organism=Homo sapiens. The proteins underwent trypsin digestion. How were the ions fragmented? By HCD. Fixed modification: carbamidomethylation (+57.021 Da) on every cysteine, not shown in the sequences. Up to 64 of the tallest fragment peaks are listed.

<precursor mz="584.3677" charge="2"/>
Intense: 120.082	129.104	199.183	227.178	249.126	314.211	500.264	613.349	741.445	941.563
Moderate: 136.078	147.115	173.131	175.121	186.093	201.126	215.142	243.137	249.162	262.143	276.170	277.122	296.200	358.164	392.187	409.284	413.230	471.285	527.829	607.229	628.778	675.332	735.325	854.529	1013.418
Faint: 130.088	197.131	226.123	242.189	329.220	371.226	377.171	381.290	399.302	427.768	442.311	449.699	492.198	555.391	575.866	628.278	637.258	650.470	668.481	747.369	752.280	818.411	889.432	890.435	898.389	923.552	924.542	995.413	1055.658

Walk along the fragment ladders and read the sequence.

Charge 2+ and m/z 584.3677 put the neutral mass of the precursor at 1166.721 Da.

y-ion ladder, read starting at the C-terminus, from H2O plus a proton (19.018):
y1 175.121: +156.103 = R
y2 276.170: +101.049 = T
y3 413.230: +137.060 = H
y4 500.264: +87.034 = S
y5 613.349: +113.085 = L/I
y6 741.445: +128.096 = K
y7 854.529: +113.084 = L/I
y8 941.563: +87.034 = S
Interval from the last y ion to the full peptide (MH+): 226.17 = possibly L/I + L/I

b series | from N-terminus | start H+ (1.007):
b2 227.178: +226.171 = possibly L/I + L/I
b3 314.211: +87.033 = S
b5 555.391: +241.180 = a gap consistent with K + L/I
b6 668.481: +113.090 = L/I

Reading, N- to C-terminus: {226.171}SLKLSHTR (unresolved stretches are given as masses). L = Leu or Ile.

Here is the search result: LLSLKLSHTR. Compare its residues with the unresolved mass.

226.171 = LL (calculated 226.168)
Total: 1166.714 Da calculated, 1166.721 Da from the precursor.

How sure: 99%
Marked peaks:
m/z 175.12: y(1)
m/z 276.17: y(2)
m/z 413.23: y(3)
m/z 500.26: y(4)
m/z 613.35: y(5)
m/z 741.45: y(6)
m/z 371.23: y(6)²⁺
m/z 854.53: y(7)
m/z 427.77: y(7)²⁺
m/z 941.56: y(8)
m/z 471.29: y(8)²⁺
m/z 527.83: y(9)²⁺
m/z 227.18: b(2)
m/z 314.21: b(3)
m/z 555.39: b(5)
m/z 668.48: b(6)
m/z 923.55: y(8)-H2O
m/z 924.54: y(8)-NH3
m/z 296.20: b(3)-H2O
m/z 409.28: b(4)-H2O
m/z 650.47: b(6)-H2O
m/z 199.18: a(2)
m/z 173.13: internal LS-CO
m/z 201.13: internal LS
m/z 242.19: internal LK
m/z 329.22: internal SLK
m/z 442.31: internal LSLK